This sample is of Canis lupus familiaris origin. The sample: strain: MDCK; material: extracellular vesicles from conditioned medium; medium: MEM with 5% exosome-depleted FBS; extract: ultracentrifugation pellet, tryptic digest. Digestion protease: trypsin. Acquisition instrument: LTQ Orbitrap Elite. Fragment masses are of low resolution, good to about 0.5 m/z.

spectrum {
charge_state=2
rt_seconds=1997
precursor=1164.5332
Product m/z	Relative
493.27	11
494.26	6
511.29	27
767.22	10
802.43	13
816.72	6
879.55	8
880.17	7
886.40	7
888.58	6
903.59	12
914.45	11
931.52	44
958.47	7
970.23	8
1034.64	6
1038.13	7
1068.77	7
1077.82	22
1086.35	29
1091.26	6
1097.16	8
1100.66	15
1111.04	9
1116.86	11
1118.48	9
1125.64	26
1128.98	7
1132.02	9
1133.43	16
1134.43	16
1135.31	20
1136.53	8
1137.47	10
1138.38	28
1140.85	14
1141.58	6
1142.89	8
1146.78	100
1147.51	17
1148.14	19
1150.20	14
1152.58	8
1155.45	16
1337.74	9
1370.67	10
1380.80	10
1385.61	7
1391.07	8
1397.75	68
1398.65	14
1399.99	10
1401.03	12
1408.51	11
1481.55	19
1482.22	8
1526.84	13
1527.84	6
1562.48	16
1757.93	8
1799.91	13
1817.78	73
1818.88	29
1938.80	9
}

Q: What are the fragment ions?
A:
1817.78 y_16
1397.75 y_12
931.52 b_9
1818.88 y_16 13C
511.29 b_5
1155.45 p-H2O^2
1398.65 y_12 13C
1799.91 y_16-H2O
802.43 b_8
1526.84 y_13
903.59 a_9
493.27 b_5-H2O
914.45 b_9-NH3
1370.67 b_14
1938.80 b_18
1152.58 y_9
1757.93 b_17-H2O
958.47 y_7
1038.13 y_19^2
888.58 b_17^2
1527.84 y_13 13C

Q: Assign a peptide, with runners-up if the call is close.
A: RPGAEPGHEGSTGHYNQYSQR (0.99)

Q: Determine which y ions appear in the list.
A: y7, y9, y12, y13, y16 and y19.

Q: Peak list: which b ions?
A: b5, b8, b9, b14, b17 and b18.

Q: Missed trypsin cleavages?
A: No, none.